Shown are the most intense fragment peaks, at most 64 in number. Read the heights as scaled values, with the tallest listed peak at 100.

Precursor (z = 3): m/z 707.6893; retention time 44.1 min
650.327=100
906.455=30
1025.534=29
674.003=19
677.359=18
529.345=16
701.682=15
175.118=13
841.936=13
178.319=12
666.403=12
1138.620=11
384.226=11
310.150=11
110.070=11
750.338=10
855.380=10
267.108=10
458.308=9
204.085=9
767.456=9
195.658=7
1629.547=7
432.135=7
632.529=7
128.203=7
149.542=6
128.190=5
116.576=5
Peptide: TAHEETVSQLEETHAALVR (0.99)
Calculated monoisotopic mass: 2120.0498 Da
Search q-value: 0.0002
Protein match: E3 ubiquitin protein ligase (FGENESH: predicted gene_3.617, A0A0K3CCP3)
Protein positions: 204-222
Precursor neutral mass: 2120.046 Da
Residues whose order the peaks leave open: E5-V7, A16-V18
Identified fragments:
- 110.070: H immonium
- 175.118: y1
- 267.108: int. HE
- 310.150: b3
- 384.226: y7(2+)
- 458.308: y4
- 529.345: y5
- 650.327: y17(3+)
- 666.403: y6
- 674.003: y18(3+)
- 677.359: y12(2+)
- 701.682: precursor-H2O(3+)
- 750.338: b7-H2O
- 767.456: y7
- 841.936: y15(2+)
- 855.380: b8
- 906.455: y16(2+)
- 1025.534: y9
- 1138.620: y10

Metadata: The study's record names Yarrowia lipolytica and Rhodotorula toruloides. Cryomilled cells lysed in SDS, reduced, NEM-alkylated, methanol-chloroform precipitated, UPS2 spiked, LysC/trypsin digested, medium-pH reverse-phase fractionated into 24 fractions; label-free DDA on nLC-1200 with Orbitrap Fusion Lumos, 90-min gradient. Sample details: strain: IFO0880; material: cells; method: label-free data-dependent acquisition, Orbitrap Fusion Lumos. Digestion of the proteins employed trypsin. Ions fragmented via HCD.